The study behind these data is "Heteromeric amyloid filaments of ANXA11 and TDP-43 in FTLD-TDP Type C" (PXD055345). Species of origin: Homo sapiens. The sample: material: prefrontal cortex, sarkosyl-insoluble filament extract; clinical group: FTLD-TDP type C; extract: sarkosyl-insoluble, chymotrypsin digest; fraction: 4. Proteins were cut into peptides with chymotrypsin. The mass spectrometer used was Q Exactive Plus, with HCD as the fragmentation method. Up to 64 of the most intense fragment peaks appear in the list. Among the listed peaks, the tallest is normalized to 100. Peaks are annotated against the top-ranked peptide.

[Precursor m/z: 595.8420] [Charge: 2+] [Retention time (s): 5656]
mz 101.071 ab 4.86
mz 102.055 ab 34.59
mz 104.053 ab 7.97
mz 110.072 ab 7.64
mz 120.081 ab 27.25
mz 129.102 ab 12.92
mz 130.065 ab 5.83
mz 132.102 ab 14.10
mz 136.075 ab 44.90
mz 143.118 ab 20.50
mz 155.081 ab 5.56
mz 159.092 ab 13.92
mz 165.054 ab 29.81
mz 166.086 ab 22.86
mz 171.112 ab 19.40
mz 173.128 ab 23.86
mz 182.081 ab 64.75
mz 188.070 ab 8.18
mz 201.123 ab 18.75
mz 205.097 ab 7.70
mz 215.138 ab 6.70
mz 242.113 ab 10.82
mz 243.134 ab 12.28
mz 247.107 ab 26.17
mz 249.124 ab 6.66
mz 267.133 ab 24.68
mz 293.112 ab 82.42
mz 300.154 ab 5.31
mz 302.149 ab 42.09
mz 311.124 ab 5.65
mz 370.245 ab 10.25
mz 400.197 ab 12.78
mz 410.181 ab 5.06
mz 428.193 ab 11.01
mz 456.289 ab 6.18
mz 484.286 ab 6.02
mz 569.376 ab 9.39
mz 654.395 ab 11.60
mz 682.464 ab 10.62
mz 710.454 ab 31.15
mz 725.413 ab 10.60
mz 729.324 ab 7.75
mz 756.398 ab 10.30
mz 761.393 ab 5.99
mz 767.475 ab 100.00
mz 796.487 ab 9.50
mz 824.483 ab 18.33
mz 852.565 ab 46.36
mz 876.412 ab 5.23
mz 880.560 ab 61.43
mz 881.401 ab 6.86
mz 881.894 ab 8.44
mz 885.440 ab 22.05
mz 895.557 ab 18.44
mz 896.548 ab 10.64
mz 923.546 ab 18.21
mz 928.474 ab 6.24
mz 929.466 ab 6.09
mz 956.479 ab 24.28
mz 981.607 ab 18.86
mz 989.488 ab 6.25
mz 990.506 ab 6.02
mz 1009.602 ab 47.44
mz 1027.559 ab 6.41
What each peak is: 102.055 (E immonium), 136.075 (Y immonium), 182.081 (y1+), 293.112 (y2-H2O+), 300.154 (GLE internal), 311.124 (y2+), 484.286 (b4+), 682.464 (a6+), 710.454 (b6+), 767.475 (b7+), 852.565 (a8+), 880.560 (b8+), 981.607 (a9+), 1009.602 (b9+)
Best match: LRDVILGLEY, probability 0.99
PTMs: none
Calculated mass: 1189.6707 Da
Matched intensity: 46%
Organism: Homo sapiens
Neutral mass: 1189.669 Da
Probably mixed in: SRIVNGEEAVPGSWPW/3 at m/z 595.30, with 205.097 (y1+), 302.149 (y2+), 456.289 (b4+), 756.398 (b7+), 885.440 (b8+), 956.479 (b9+)